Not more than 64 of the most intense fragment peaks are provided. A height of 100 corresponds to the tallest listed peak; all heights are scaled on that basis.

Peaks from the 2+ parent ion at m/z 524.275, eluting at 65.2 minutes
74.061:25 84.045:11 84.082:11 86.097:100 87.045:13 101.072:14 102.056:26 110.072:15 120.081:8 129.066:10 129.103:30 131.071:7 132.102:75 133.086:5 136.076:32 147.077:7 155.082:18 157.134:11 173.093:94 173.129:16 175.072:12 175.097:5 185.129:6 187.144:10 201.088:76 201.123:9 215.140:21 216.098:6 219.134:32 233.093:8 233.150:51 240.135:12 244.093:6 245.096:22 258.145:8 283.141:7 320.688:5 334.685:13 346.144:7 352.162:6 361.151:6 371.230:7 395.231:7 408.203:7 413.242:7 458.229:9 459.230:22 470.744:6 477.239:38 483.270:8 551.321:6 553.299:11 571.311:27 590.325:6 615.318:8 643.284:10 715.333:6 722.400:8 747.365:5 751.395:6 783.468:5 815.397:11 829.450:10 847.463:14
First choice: AEEKLPM(+15.99)TL 99%
Chemical formula: C45H78N10O16S
Explained intensity: 66%
Bonds covered: 6 of 8
Organism: Homo sapiens
Fragment ions: 132.102 y1; 233.150 y2; 477.239 y4; 590.325 y5; 847.463 y7; 201.088 b2; 458.229 b4; 571.311 b5; 334.685 b6^2+; 815.397 b7; 408.203 b7^2+; 215.140 y2-H2O; 413.242 y4-CH4SO; 459.230 y4-H2O; 783.468 y7-CH4SO; 829.450 y7-H2O; 553.299 b5-H2O; 173.093 a2; 240.135 internal-EK-H2O; 245.096 internal-PM(+15.99); 258.145 internal-EK; 346.144 internal-PM(+15.99)T; 371.230 internal-EKL; 74.061 imm. T; 84.045 imm. E-H2O; 84.082 imm. K-NH3; 86.097 imm. L/I; 102.056 imm. E

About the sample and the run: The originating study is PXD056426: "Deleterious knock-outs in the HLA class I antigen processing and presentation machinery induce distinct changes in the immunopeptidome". Sample organism: Homo sapiens. The sample: strain: HAP1; material: cultured cells; extract: HLA class I immunopeptides (W6/32 immunoprecipitation). Note that the peptides were measured with no protease digestion. Mass spectrometer Q Exactive HF, fragmentation HCD.